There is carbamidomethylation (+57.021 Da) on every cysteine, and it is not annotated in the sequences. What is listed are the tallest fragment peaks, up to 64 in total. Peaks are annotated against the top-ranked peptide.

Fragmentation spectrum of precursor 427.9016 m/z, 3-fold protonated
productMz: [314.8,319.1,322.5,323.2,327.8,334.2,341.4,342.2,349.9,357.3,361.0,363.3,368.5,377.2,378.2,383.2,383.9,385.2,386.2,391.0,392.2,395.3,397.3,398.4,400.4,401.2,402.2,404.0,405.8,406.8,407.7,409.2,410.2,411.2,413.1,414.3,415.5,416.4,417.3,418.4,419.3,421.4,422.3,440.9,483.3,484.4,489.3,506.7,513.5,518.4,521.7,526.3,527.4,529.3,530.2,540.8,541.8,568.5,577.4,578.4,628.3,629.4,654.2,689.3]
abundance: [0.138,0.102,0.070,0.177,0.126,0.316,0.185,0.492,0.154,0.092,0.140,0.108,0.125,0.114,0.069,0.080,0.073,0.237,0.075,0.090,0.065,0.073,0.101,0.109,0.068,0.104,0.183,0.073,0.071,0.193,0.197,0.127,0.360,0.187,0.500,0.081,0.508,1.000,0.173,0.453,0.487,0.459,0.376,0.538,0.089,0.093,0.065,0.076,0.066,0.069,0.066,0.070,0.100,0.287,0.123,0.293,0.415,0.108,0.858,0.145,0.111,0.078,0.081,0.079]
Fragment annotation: 401.2 is y3 | 529.3 is y4 | 314.8 is y5 2+ | 440.9 is y7 2+ | 541.8 is y9 2+ | 577.4 is y10 2+ | 402.2 is b4 | 654.2 is b6 | 327.8 is b6 2+ | 377.2 is b7 2+ | 530.2 is y4 M+1
Candidate peptides:
#1 KASDDHVQLLR (confidence 0.95)
Formula: C54H92N18O18
Monoisotopic mass: 1280.6837 Da
Cleavages seen: 6 of 10
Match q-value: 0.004
Protein's organism: Chlamydomonas reinhardtii
Neutral mass: 1280.683 Da
Order taken from the database: S3-D4, D5-H6, L9-R11

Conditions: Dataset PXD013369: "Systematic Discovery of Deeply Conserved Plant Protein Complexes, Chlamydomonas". The material is from Chlamydomonas reinhardtii. Conditions of this sample: run type: fraction series; strain: UTEX 2337 (cell wall-less); material: whole cells; extract: nuclear extract (CelLytic PN kit); method: size exclusion fractionation (BioSep-SEC-s4000), Orbitrap Fusion; fraction: 14. Digestion was done with trypsin. MS2 resolution: low (0.5 m/z tolerance).